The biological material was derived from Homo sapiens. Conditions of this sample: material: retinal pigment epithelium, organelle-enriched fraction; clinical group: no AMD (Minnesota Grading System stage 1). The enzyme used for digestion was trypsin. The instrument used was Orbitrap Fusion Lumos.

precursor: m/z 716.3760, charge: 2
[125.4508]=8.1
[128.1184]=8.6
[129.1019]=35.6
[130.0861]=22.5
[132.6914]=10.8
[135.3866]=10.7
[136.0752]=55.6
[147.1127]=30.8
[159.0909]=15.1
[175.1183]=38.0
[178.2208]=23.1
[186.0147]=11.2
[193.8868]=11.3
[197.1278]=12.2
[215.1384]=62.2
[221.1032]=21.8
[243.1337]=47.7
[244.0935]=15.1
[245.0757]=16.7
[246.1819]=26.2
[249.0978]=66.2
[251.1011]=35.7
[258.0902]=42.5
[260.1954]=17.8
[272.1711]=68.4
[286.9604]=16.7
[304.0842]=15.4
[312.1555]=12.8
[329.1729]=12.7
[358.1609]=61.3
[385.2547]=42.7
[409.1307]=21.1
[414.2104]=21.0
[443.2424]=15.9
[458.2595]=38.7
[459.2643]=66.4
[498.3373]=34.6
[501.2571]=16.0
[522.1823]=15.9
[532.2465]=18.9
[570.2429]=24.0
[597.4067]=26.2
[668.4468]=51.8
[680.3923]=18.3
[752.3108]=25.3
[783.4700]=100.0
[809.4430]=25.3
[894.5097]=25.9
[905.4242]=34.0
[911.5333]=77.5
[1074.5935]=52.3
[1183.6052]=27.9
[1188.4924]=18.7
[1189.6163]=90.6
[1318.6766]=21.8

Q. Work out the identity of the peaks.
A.
136.08,imm(Y)
175.12,y(1)
215.14,a(2)
243.13,b(2)
244.09,int QD
245.08,int ED
272.17,y(2)
358.16,b(3)
385.25,y(3)
498.34,y(4)
522.18,int DYQD
597.41,y(5)
668.45,y(6)
783.47,y(7)
894.51,y(8)-NH3
911.53,y(8)
1074.59,y(9)
1189.62,y(10)

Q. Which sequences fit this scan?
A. LEDYQDAVIIPR
Match confidence: firm, 99%